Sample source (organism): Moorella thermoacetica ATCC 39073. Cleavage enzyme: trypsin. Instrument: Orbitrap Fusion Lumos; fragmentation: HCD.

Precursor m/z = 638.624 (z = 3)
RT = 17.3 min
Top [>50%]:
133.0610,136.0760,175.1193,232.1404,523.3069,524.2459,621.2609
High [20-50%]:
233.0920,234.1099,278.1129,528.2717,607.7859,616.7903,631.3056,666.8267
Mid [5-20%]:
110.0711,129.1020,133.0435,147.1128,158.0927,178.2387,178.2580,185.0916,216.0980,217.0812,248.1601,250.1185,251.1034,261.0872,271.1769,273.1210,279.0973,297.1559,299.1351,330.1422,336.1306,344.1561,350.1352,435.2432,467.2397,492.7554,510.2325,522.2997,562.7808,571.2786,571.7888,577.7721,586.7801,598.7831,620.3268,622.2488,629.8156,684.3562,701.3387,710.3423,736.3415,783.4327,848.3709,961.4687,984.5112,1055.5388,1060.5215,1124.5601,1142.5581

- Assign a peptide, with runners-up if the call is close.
  YNPAQHHIVSNASC(cam)TTN (0.99)

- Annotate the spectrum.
  136.0760: Y immonium, 133.0610: y_1, 278.1129: b_2, 666.8267: b_12²⁺, 234.1099: y_2, 631.3056: b_11²⁺, 261.0872: b_2-NH3, 273.1210: int(SNA), 684.3562: int(PAQHHI), 848.3709: b_7, 217.0812: y_2-NH3, 1060.5215: b_9, 133.0435: C(cam) immonium, 961.4687: b_8, 701.3387: b_13-H2O²⁺, 110.0711: H immonium, 710.3423: b_13²⁺, 250.1185: a_2, 297.1559: int(PAQ), 216.0980: y_2-H2O

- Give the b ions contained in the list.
  b2, b7, b8, b9, b11, b12 and b13.

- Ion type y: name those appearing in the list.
  y1 and y2.

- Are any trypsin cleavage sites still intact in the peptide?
  Missed sites: 0.

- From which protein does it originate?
  Glyceraldehyde-3-phosphate dehydrogenase (Moth_0262, Q2RLU2), residues 139 to 155.